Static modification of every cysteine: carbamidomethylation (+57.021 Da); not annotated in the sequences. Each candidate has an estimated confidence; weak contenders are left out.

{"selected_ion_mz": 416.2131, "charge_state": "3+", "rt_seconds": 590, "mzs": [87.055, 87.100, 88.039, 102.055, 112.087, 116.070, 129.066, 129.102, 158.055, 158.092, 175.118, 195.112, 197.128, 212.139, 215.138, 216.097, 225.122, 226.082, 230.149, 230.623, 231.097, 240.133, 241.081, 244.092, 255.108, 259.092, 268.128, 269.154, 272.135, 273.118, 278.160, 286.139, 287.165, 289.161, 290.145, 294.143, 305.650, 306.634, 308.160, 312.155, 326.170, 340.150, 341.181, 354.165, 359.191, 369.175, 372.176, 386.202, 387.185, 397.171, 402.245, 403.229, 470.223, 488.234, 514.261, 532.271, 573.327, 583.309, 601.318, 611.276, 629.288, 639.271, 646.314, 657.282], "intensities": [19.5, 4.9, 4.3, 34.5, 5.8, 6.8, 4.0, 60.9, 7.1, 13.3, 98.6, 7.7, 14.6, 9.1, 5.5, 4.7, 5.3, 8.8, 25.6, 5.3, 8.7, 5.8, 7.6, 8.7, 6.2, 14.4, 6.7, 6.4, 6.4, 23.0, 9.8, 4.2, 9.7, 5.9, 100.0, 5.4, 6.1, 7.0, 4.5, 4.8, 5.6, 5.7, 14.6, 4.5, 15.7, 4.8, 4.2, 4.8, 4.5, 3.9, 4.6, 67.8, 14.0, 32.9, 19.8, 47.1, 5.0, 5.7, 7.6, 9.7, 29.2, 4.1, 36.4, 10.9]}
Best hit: TKEEINELN[+0.9840]R
Confidence in the match: 0.98
Mods: deamidation on N9 | Error: -2.1 ppm | Share of listed intensity explained: 74% | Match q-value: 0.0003 | Neutral mass: 1245.617 Da | Order not fixed by the main ion series: T1-K2
Ions assigned:
175.12 → y1
290.15 → y2
403.23 → y3
532.27 → y4
646.31 → y5
230.15 → b2
359.19 → b3
488.23 → b4
601.32 → b5
158.09 → y1-NH3
272.14 → y2-H2O
273.12 → y2-NH3
386.20 → y3-NH3
514.26 → y4-H2O
629.29 → y5-NH3
212.14 → b2-H2O
341.18 → b3-H2O
470.22 → b4-H2O
583.31 → b5-H2O
573.33 → a5
216.10 → internal-NE-CO
226.08 → internal-NE-H2O
231.10 → internal-EE-CO
241.08 → internal-EE-H2O
244.09 → internal-NE
259.09 → internal-EE
354.17 → internal-EEI-H2O
369.18 → internal-KEE-H2O
372.18 → internal-EEI
387.19 → internal-KEE
87.06 → imm(N)
102.06 → imm(E)
112.09 → imm(R-NH3)

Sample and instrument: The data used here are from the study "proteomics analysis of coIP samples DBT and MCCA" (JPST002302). The sample derives from Mus musculus. Experimental condition: treatment: anti-MCCA antibody pull-down. Digest: trypsin. Fragmentation by HCD; spectra measured on Q Exactive.